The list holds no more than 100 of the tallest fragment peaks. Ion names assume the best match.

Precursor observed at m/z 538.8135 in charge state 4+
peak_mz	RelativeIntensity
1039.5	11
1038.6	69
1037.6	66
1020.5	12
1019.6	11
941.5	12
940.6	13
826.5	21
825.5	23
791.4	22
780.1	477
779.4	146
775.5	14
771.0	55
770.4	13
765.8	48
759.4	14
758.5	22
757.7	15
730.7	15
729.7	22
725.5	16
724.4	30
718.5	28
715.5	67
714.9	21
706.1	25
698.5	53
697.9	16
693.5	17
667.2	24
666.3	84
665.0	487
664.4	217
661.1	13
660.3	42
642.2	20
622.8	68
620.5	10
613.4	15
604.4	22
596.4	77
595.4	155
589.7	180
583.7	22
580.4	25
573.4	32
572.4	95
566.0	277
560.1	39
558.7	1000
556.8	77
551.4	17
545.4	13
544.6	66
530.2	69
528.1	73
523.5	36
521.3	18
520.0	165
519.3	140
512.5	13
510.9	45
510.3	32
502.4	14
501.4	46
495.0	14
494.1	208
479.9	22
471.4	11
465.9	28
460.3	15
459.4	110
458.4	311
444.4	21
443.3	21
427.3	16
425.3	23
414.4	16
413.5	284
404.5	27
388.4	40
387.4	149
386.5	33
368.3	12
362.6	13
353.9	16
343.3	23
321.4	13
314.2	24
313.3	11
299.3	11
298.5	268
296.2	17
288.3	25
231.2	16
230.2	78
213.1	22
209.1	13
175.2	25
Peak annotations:
175.2 → y1 +R
288.3 → y2 +I
387.4 → y3 +V
458.4 → y4 +A
595.4 → y5 +H
298.5 → y5²⁺
724.4 → y6 +E
825.5 → y7 +T
413.5 → y7²⁺
1037.6 → y9 +PD
519.3 → y9²⁺
343.3 → b1 +(+229.16)-L
444.4 → b2 +T
501.4 → b3 +G
572.4 → b4 +A
758.5 → b5 +W
558.7 → b6²⁺ +K(+229.16)
664.4 → b8²⁺ +PD
779.4 → b10²⁺ +TE
566.0 → b11³⁺ +H
589.7 → b12³⁺ +A
388.4 → y3 M+1
459.4 → y4 M+1
502.4 → b3 M+1
573.4 → b4 M+1
596.4 → y5 M+1
725.5 → y6 M+1
759.4 → b5 M+1
ID: (+229.16)-LTGAWK(+229.16)PDTEHAVIR
Estimated probability: 99%
Modifications: a TMT 6/10/11-plex tag on the N-terminus and a TMT 6/10/11-plex tag on K6
Chemical formula: C92[13C]8H160N24[15N]2O26
Mass error: +2.0 ppm
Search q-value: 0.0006
Protein match: Adenosine deaminase (ADA, P00813)
Protein positions: 268-282
Peptide ends: one end was not made by the enzyme
Order taken from the database: P7-D8

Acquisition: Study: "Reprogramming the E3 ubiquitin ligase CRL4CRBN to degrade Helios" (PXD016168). The sample comes from Homo sapiens. The sample: run type: fraction series; strain: Jurkat; material: cells; health: T-cell acute lymphoblastic leukemia cell line; time: 4 hours; tmt channels: vehicle (DMSO) x3, ALV1 1 µM, ALV2 1 µM; fraction: 8. Proteins were subjected to digestion with trypsin. Recorded with CID fragmentation (instrument: Orbitrap Fusion Lumos). MS2 resolution: low (0.5 m/z tolerance).